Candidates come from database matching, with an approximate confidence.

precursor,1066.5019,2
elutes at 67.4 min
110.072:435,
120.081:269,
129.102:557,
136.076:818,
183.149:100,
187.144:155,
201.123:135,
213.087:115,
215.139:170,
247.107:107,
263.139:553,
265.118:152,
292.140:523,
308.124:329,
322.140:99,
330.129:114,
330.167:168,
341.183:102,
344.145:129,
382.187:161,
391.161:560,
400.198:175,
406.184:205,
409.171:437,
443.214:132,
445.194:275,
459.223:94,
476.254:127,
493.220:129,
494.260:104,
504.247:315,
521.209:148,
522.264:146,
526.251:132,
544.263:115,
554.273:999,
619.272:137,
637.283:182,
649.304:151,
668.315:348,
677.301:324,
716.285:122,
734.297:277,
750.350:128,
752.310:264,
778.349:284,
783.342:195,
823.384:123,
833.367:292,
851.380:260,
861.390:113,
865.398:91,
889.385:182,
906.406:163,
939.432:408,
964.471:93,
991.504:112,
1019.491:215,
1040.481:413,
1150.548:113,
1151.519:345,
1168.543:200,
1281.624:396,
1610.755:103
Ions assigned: {"263.14": "y2", "400.20": "y3", "554.27": "y5", "668.32": "y6", "783.34": "y7", "939.43": "y9", "1040.48": "y10", "1168.54": "y11", "1281.62": "y12", "1610.76": "y15", "308.12": "b3", "409.17": "b4", "637.28": "b6", "752.31": "b7", "851.38": "b8", "964.47": "b9", "382.19": "y3-H2O", "1151.52": "y11-NH3", "391.16": "b4-H2O", "504.25": "b5-H2O", "619.27": "b6-H2O", "734.30": "b7-H2O", "833.37": "b8-H2O", "823.38": "a8", "187.14": "internal-TL-CO", "215.14": "internal-TL", "247.11": "internal-YT-H2O", "265.12": "internal-YT", "292.14": "internal-PGH", "322.14": "internal-GYT", "330.13": "internal-DDV", "330.17": "internal-TLD", "344.15": "internal-LDD", "406.18": "internal-NPGH", "443.21": "internal-LDDV", "445.19": "internal-TLDD", "110.07": "Imm-H", "120.08": "Imm-F", "136.08": "Imm-Y"}
Peptide candidates:
#1 SGYTLDDVIQTGVDNPGHPF: 99%
Modified residues: none | Calculated monoisotopic mass: 2130.9858 Da | Error: +1.6 ppm | Intensity explained: 74% | Backbone bonds with an ion: 14 of 19 | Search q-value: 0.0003 | Observed mass: 2130.989 Da | Order taken from the database: S1-Y3, G12-V13, P16-G17, P19-F20

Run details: The sample is from Siniperca chuatsi. The study profiles the peptidome of Chouguiyu, a traditional fermented mandarin fish, after 0, 4 and 8 days of fermentation, with three samples per time point. It aims to identify ACE inhibitory peptides, their precursor proteins, and the microbes whose proteases may form them. Sample details: material: fermented fish (Chouguiyu); treatment: spontaneous fermentation; time: 8 days fermentation; extract: peptide extract (0.01 M HCl, ethanol deproteinised). No enzymatic digestion preceded the measurement of these peptides. Precursors were fragmented using HCD; instrument: Q Exactive HF.